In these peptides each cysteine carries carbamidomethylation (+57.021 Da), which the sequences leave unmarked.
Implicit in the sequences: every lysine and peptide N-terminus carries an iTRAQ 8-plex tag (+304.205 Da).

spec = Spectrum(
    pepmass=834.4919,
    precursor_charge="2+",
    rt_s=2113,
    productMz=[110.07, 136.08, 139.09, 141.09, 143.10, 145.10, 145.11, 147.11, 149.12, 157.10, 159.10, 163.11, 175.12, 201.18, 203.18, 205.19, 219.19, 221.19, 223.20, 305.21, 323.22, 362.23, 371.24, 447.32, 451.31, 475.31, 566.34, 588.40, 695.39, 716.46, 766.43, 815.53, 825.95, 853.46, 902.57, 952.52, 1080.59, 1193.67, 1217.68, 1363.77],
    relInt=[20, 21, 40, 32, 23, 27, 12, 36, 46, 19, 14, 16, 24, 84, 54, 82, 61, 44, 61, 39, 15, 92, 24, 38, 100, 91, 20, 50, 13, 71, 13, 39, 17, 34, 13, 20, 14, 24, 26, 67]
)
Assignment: GILQVSAEDK
Reliability: 0.99
Modified residues: only the fixed ones; Formula: C59[13C]14H126N18[15N]2O23; Calculated monoisotopic mass: 1666.9715 Da; Explained intensity: 43%; Bond coverage: 9 of 9; Neutral mass: 1666.969 Da; Peptide ends: one end was not made by the enzyme; Order not shown by the fragments: none
Peak labels: 451.31 is y(1); 566.34 is y(2); 695.39 is y(3); 766.43 is y(4); 853.46 is y(5); 952.52 is y(6); 1080.59 is y(7); 1193.67 is y(8); 362.23 is b(1); 475.31 is b(2); 588.40 is b(3); 716.46 is b(4); 815.53 is b(5); 902.57 is b(6); 1217.68 is b(9); 447.32 is a(2)

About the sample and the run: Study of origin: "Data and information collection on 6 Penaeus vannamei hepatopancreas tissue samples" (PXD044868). Species sampled: Penaeus vannamei. Experimental condition: material: hepatopancreas; treatment: white spot syndrome virus infection; time: 12 h post infection. Cleavage enzyme: trypsin. These spectra were measured on Q Exactive HF.